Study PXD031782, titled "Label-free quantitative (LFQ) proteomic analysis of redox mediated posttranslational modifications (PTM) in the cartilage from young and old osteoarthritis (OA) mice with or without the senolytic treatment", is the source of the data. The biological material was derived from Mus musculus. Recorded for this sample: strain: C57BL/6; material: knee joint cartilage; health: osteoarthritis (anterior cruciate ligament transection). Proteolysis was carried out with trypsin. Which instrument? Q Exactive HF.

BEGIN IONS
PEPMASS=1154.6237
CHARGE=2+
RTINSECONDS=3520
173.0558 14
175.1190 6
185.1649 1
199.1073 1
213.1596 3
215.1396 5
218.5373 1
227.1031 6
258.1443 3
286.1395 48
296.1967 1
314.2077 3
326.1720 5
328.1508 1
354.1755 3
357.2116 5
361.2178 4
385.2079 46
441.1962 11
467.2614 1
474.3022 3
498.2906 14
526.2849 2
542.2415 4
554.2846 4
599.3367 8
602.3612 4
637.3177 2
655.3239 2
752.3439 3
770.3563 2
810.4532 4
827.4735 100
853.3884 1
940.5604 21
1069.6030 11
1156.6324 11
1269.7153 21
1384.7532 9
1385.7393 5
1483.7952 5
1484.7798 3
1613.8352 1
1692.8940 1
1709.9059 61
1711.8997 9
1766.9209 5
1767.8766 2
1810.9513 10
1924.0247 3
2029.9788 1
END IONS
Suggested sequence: [+43.0058]-ELVITPEVDLSEIPGAQISVR
Conf.: 90%
Chemical formula: C101H170N26O35 | Calculated monoisotopic mass: 2307.2322 Da | Explained intensity: 90% | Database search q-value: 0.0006 | Observed mass: 2307.233 Da | Order taken from the database: P6-V8, P14-A16, S19-V20
Annotation:
173.0558 → b1
175.1190 → y1
185.1649 → int. LV-CO
199.1073 → int. TP
213.1596 → int. LV
215.1396 → int. IT
227.1031 → int. PE
258.1443 → a2
286.1395 → b2
296.1967 → int. VIT-H2O
314.2077 → int. VIT
326.1720 → int. PEV
328.1508 → int. TPE
354.1755 → int. PGAQ
357.2116 → a3
361.2178 → y3
385.2079 → b3
441.1962 → int. PEVD
467.2614 → int. PGAQI
474.3022 → y4
498.2906 → b4
554.2846 → int. PEVDL
599.3367 → b5
602.3612 → y5
810.4532 → y8-NH3
827.4735 → y8
940.5604 → y9
1069.6030 → y10
1156.6324 → y11
1269.7153 → y12
1384.7532 → y13
1692.8940 → y16-NH3
1709.9059 → y16
1810.9513 → y17
1924.0247 → y18